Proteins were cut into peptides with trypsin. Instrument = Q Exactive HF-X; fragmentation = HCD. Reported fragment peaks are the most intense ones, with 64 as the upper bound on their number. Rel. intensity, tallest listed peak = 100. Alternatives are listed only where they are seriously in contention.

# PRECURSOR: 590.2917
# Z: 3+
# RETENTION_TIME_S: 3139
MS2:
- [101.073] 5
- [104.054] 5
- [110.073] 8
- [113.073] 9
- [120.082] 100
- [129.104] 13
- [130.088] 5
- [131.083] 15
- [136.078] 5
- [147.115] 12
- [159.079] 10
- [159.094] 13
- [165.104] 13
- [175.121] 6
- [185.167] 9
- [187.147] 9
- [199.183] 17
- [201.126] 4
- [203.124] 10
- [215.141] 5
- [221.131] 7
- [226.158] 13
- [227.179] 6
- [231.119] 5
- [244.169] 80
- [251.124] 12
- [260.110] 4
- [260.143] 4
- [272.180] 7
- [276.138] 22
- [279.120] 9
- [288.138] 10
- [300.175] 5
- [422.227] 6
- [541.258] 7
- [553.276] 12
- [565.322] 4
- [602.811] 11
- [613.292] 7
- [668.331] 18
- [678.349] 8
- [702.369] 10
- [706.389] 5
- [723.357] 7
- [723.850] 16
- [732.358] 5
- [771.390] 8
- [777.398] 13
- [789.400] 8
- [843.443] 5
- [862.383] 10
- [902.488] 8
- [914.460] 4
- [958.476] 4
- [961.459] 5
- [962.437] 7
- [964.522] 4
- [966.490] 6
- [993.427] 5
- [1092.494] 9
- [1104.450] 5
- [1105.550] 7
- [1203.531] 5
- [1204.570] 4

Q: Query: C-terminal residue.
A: The residue is lysine (K).

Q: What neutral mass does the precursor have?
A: 1767.853 Da = 3 × (m/z − 1.00728).

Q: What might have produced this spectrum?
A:
1. GTFQMVFDHYEAVPK | high, 99%

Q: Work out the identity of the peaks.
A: 101.073 imm. Q, 104.054 imm. M, 110.073 imm. H, 120.082 imm. F, 129.104 y1-H2O, 130.088 y1-NH3, 131.083 a2, 136.078 imm. Y, 147.115 y1, 159.079 b2, 203.124 MV-CO internal, 226.158 y2-H2O, 231.119 MV internal, 244.169 y2, 260.110 QM internal, 276.138 FQ internal, 288.138 b3-H2O, 422.227 y7^2+, 553.276 y9^2+, 602.811 y10^2+, 668.331 y11^2+, 706.389 y6, 723.357 y12-H2O^2+, 723.850 y12-NH3^2+, 732.358 y12^2+, 843.443 y7, 958.476 y8, 1105.550 y9

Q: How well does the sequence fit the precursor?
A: The calculated m/z is 590.2836, so the error is +13.7 ppm.